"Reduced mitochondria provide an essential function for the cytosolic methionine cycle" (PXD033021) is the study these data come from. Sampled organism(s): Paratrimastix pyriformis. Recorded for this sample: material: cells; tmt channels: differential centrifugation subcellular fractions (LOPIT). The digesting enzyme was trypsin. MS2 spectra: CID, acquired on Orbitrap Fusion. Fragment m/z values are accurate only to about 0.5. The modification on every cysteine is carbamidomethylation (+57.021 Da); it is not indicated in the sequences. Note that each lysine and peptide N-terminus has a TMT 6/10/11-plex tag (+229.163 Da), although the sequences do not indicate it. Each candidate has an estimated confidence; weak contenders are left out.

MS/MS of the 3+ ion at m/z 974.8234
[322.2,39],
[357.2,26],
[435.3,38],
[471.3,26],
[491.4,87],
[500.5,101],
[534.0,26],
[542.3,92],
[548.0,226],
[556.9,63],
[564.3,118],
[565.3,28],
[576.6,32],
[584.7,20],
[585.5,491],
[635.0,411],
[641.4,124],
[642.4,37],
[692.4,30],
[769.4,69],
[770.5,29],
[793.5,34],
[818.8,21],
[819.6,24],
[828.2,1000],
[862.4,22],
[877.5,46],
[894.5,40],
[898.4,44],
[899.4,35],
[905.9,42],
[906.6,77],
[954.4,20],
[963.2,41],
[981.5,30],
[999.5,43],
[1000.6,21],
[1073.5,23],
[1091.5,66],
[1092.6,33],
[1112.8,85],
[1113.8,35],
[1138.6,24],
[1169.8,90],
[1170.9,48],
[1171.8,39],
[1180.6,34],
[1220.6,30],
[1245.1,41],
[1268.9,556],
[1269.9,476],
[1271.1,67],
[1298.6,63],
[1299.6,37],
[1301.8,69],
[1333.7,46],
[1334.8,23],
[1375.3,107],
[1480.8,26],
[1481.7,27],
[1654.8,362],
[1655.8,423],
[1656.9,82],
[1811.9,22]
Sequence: LGAAVQETLGVPCVCDETTQELFR (prob. 0.99)
Calculated monoisotopic mass: 2921.4466 Da
Mass error: +0.6 ppm
Intensity explained: 82%
Cleavages seen: 17 of 23
Source protein: Nucleolar protein 56 (PAPYR_10545, A0ABQ8UBD6)
Position in protein: 915-938
Neutral mass: 2921.448 Da
Stretches of unproven order: L1-A3, P12-V14, D16-E17, F23-R24
Fragment ions:
y2 322.2
y3 435.3
b3 471.3
b8-H2O++ 491.4
b8++ 500.5
b4 542.3
b9-H2O++ 548.0
y4 564.3
y4 isotope 565.3
b10++ 585.5
b11++ 635.0
b5 641.4
b5 isotope 642.4
y5 692.4
b6 769.4
b6 isotope 770.5
y6 793.5
y13++ 828.2
y7 894.5
b7 898.4
y15++ 905.9
b8 999.5
b8 isotope 1000.6
b9 1112.8
b9 isotope 1113.8
y9 1138.6
b10 1169.8
b10 isotope 1170.9
b11 1268.9
b11 isotope 1269.9
y10 1298.6
y10 isotope 1299.6
y13 1654.8
y13 isotope 1655.8